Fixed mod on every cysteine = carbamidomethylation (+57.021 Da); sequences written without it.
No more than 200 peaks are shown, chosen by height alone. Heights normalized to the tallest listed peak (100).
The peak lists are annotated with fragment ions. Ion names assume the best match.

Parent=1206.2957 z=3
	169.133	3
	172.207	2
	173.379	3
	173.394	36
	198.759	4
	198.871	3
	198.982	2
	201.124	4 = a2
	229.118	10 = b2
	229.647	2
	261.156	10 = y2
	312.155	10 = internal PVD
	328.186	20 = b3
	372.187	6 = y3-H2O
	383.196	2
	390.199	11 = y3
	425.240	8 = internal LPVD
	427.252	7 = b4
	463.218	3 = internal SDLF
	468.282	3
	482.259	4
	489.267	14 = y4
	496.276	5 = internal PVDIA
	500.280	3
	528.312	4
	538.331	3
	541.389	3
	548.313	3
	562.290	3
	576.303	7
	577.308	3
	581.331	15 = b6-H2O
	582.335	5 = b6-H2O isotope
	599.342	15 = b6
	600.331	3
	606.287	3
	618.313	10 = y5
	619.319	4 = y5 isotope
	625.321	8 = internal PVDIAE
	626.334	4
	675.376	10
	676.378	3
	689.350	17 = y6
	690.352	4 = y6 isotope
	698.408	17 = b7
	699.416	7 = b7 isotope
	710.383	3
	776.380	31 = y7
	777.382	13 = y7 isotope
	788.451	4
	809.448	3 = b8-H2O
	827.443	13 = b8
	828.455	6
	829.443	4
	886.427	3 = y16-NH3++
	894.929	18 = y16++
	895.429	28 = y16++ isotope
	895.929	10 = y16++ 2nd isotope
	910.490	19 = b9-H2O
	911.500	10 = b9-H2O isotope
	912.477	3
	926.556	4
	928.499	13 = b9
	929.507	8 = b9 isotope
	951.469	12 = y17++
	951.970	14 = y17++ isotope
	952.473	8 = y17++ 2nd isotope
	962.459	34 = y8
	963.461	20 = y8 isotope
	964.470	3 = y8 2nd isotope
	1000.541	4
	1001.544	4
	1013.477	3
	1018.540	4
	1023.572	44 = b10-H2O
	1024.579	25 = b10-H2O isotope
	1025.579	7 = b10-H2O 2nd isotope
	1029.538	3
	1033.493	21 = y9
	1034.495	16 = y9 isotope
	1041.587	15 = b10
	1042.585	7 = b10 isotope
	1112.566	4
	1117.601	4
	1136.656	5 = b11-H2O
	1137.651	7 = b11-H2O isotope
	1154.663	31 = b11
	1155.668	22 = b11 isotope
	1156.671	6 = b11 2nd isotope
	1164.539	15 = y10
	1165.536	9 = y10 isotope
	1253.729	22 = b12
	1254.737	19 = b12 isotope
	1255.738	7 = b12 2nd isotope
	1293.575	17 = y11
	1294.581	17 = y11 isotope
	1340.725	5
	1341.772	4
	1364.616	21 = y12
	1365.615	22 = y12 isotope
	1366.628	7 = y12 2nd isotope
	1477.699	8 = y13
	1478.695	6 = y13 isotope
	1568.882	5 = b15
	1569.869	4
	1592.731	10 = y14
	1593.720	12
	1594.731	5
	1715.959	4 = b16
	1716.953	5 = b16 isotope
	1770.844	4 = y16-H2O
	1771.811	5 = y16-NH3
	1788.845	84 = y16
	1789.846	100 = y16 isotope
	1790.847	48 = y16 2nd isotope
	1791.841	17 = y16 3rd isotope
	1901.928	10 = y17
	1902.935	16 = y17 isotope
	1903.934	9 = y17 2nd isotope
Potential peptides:
#1 DLVVTAVETLLVSDLFLPVDIAEMAWSAEVENK - confident, 99%
PTMs: none
Molecular formula: C164H262N36O53S
Monoisotopic mass: 3615.8634 Da
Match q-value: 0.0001
Protein match: Uncharacterized protein (FEAC_18280, A0A0D8FTL5)
Organism: Ferrimicrobium acidiphilum
Observed mass: 3615.865 Da
Order not fixed by the main ion series: D1-L2, T5-A6, S13-L15, P18-V19, N32-K33

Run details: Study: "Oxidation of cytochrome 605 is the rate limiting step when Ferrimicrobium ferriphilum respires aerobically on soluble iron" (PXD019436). Sampled organism(s): Ferrimicrobium acidiphilum DSM 19497. Conditions of this sample: run type: fraction series; strain: DSM 19497; material: cells; fraction: basic reverse phase fraction 05. The proteins were cleaved with trypsin. The mass spectrometer used was Orbitrap Fusion, with HCD as the fragmentation method.